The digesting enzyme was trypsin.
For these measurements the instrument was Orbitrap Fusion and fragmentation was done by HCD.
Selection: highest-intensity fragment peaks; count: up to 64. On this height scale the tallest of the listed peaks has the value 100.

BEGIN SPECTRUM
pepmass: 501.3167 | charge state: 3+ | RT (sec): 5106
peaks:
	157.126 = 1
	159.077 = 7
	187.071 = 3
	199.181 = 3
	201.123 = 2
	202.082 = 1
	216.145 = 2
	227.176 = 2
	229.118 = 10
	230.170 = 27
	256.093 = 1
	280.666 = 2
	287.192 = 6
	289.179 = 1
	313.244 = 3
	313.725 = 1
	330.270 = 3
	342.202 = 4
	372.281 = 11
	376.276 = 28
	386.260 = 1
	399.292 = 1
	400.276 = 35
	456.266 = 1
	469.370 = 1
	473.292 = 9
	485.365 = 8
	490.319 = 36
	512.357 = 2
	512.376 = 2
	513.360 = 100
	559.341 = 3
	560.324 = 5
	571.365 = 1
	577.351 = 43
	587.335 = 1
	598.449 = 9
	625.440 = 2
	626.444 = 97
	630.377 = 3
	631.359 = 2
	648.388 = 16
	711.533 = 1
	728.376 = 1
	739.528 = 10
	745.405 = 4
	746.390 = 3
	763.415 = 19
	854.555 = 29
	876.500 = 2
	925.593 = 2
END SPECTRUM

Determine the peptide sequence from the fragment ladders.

Precursor m/z 501.3167, charge 3+, neutral mass 1500.928 Da.

For the y series, read from the C-terminus and start from water plus a proton (19.018):
y1 376.276: +357.258 = K(+229.16)
y2 490.319: +114.043 = N
y3 577.351: +87.032 = S
y4 648.388: +71.037 = A
y5 763.415: +115.027 = D
y6 876.500: +113.085 = L/I
Last y -> MH+ (whole peptide): 625.44 = residues not identified by this step

Stepping through the b ions from the N-terminus, beginning from a proton (1.007):
b1 287.192: +286.185 = G with the terminal +229.16
b2 400.276: +113.084 = L/I
b3 513.360: +113.084 = L/I
b4 626.444: +113.084 = L/I
b5 739.528: +113.084 = L/I
b6 854.555: +115.027 = D
b7 925.593: +71.038 = A
What remains between the final b ion and the whole peptide (MH+, less water)? 558.33 = residues not identified by this step

The match is the peptide [+229.1629]-GILLLDASNK[+229.1629]. Its calculated mass is 1500.928 Da. Telling L from I takes more than these masses.

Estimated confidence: 99%
Matched peaks: 513.360 b3, 626.444 b4, 577.351 y3, 490.319 y2, 400.276 b2, 854.555 b6, 376.276 y1, 230.170 intact tag, 763.415 y5, 648.388 y4, 372.281 a2, 229.118 LD internal, 739.528 b5, 473.292 y2-NH3, 598.449 a4, 485.365 a3, 159.077 AS internal, 287.192 b1, 560.324 y3-NH3, 745.405 y5-H2O, 342.202 LLD internal, 559.341 y3-H2O, 199.181 IL-CO internal, 187.071 DA internal, 630.377 y4-H2O, 746.390 y5-NH3, 227.176 IL internal, 876.500 y6, 280.666 y3-NH3^2, 631.359 y4-NH3, 201.123 LD-CO internal, 925.593 b7, 711.533 a5, 202.082 SN internal, 289.179 y3^2